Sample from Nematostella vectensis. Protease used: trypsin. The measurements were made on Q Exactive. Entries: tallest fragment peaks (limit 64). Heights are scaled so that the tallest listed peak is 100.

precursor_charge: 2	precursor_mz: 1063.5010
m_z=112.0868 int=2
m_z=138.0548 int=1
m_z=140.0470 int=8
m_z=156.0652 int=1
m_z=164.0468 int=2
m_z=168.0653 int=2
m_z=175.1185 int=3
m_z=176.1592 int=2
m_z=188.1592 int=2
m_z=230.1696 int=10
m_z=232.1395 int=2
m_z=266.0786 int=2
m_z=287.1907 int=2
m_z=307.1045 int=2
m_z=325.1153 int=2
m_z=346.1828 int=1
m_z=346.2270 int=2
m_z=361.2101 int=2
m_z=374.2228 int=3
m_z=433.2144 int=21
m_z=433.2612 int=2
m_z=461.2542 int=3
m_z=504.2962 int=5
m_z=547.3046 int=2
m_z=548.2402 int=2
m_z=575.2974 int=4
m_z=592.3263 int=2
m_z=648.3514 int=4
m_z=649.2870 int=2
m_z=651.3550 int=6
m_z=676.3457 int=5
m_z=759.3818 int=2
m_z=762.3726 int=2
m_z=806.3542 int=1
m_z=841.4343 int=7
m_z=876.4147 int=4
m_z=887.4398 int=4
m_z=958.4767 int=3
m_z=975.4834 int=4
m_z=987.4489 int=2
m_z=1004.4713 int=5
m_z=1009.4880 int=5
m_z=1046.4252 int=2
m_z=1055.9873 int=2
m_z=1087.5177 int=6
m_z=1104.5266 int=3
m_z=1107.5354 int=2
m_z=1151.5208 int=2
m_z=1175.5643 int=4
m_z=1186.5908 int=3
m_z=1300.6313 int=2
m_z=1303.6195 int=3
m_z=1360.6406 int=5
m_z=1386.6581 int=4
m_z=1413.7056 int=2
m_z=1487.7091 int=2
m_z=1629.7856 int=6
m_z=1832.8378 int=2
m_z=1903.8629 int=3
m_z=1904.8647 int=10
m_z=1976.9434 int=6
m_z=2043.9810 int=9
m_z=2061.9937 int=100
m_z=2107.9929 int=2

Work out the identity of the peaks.
112.0868 -> R-17 immonium, 175.1185 -> y1, 230.1696 -> cleaved tag, 232.1395 -> y2, 287.1907 -> b1, 346.1828 -> y3, 346.2270 -> a2, 374.2228 -> b2, 433.2144 -> y4, 433.2612 -> a3, 461.2542 -> b3, 547.3046 -> a4, 548.2402 -> y5, 575.2974 -> b4, 648.3514 -> a5, 649.2870 -> y6, 676.3457 -> b5, 759.3818 -> b6-64, 762.3726 -> y7, 806.3542 -> b6-17, 876.4147 -> y8, 887.4398 -> b7-64, 958.4767 -> b8-64, 975.4834 -> y9, 1004.4713 -> b8-18, 1087.5177 -> b9-64, 1104.5266 -> y10, 1151.5208 -> b9, 1175.5643 -> y11, 1186.5908 -> b10-64, 1300.6313 -> b11-64, 1303.6195 -> y12, 1386.6581 -> y13-64, 1413.7056 -> b12-64, 1487.7091 -> y14-64, 1629.7856 -> b14-64

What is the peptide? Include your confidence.
(+229.16)-GSSNTM(+15.99)QAEVNLTDSNGR
Match confidence: almost certain, 99%
Could also be: n/a

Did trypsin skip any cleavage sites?
No missed cleavages.

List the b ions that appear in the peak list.
b1, b2, b3, b4, b5 and b9.

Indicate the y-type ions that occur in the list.
y1, y2, y3, y4, y5, y6, y7, y8, y9, y10, y11 and y12.